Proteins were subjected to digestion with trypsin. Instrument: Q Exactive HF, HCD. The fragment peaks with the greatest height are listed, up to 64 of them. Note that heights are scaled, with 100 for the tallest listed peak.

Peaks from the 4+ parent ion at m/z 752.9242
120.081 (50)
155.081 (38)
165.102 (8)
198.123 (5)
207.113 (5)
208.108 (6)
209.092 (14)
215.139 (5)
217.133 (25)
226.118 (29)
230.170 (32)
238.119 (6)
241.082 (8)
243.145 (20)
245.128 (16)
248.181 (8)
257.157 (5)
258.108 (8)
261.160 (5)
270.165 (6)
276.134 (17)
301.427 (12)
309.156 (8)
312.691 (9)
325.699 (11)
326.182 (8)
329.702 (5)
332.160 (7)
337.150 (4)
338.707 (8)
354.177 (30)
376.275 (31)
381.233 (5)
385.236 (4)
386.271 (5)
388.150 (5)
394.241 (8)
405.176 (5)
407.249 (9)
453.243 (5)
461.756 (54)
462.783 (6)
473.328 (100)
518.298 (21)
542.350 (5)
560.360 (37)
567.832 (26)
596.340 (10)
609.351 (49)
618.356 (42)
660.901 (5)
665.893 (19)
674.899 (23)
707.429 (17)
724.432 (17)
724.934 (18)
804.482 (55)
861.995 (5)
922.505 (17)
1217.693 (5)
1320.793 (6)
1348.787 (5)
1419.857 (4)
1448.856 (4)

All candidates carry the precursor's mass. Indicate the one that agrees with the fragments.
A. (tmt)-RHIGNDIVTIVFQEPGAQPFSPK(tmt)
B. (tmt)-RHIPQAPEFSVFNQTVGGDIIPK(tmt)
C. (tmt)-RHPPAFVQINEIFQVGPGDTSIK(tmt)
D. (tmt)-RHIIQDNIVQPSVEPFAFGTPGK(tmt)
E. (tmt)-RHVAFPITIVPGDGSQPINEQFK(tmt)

A, which is (tmt)-RHIGNDIVTIVFQEPGAQPFSPK(tmt). Match counts for b and y ions: 15 for A, 3 for B, 2 for C, 3 for D and 2 for E.

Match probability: 99%
Assigned peaks: 120.081: immonium F | 155.081: internal PG | 198.123: internal QP-CO | 215.139: internal TI | 217.133: internal PF-CO | 226.118: internal QP | 230.170: tag ion | 245.128: internal PF | 258.108: internal QE | 276.134: internal FQ | 332.160: internal PFS | 338.707: b4-NH3++ | 354.177: internal PGAQ | 376.275: y1 | 386.271: b1 | 405.176: internal FQE | 453.243: b6-NH3++ | 461.756: b6++ | 473.328: y2 | 518.298: b7++ | 542.350: y3-H2O | 560.360: y3 | 567.832: b8++ | 609.351: b9-H2O++ | 618.356: b9++ | 665.893: b10-H2O++ | 674.899: b10++ | 707.429: y4 | 724.432: b11++ | 724.934: b11++ iso1 | 804.482: y5 | 861.995: b13++ | 922.505: b6 | 1217.693: b9-H2O | 1320.793: a10 | 1348.787: b10